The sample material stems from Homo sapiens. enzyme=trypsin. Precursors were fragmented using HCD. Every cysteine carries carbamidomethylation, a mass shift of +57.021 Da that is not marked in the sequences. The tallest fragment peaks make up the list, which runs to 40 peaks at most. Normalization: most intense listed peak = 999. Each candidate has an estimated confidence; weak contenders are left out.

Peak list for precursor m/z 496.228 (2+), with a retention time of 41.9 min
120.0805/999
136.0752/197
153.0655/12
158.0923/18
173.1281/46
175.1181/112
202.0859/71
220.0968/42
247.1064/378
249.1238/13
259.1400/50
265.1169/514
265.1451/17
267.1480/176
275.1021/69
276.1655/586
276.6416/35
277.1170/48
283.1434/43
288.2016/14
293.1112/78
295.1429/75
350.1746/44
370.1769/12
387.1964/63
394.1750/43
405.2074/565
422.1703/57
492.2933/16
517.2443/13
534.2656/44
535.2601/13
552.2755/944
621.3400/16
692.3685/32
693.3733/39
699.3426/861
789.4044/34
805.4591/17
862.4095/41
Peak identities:
120.08	imm. F
136.08	imm. Y
158.09	y1-17
175.12	y1
249.12	int FE-28
259.14	y2-17
265.12	a2
267.15	int FF-28
275.10	b2-18
276.17	y2
276.64	y4^2+
277.12	int FE
293.11	b2
295.14	int FF
350.17	y5^2+
387.20	y3-18
405.21	y3
422.17	b3-18
534.27	y4-18
552.28	y4
699.34	y5
862.41	y6
Assignment: Q(+0.98)YFFETR (prob. 99%)
Chemical formula: C47H62N10O14
Explained intensity: 87%
Cleavages seen: 6 of 6
Organism: Homo sapiens